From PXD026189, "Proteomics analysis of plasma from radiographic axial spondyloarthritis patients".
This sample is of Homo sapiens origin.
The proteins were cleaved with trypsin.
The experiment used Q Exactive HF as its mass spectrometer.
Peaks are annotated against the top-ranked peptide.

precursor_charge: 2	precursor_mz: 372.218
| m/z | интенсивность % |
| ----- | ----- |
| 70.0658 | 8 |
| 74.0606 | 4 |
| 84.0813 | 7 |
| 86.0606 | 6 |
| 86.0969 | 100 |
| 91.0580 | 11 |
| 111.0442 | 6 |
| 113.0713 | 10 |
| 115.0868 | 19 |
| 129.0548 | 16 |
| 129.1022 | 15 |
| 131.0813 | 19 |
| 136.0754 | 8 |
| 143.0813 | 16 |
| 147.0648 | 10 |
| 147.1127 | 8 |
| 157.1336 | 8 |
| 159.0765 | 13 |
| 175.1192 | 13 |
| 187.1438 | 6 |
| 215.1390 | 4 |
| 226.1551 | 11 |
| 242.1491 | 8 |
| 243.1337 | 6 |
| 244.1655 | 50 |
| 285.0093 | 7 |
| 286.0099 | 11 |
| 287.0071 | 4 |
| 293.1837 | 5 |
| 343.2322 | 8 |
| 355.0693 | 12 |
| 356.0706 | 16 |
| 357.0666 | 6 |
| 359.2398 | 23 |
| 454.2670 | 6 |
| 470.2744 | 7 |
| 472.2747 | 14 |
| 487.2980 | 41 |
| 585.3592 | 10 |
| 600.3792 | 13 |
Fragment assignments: 86.0969 immonium L/I, 244.1655 y2, 131.0813 a2, 129.1022 y1-H2O, 472.2747 y4, 159.0765 b2, 226.1551 y2-H2O, 585.3592 y5, 147.1127 y1, 70.0658 immonium P, 343.2322 y3, 84.0813 immonium K-NH3, 454.2670 y4-H2O, 187.1438 int TI-CO, 243.1337 int IE, 293.1837 y5++, 74.0606 immonium T, 215.1390 int TI
Matches:
  GTIEVPK [99%]
Matched intensity: 52%; Bonds covered: 5 of 6; From protein: Beta-2-glycoprotein 1 (APOH, P02749); Residues: 318-324; Organism: Homo sapiens; Precursor neutral mass: 742.421 Da; Specificity: one end was not made by the enzyme; Residues whose order the peaks leave open: G1-T2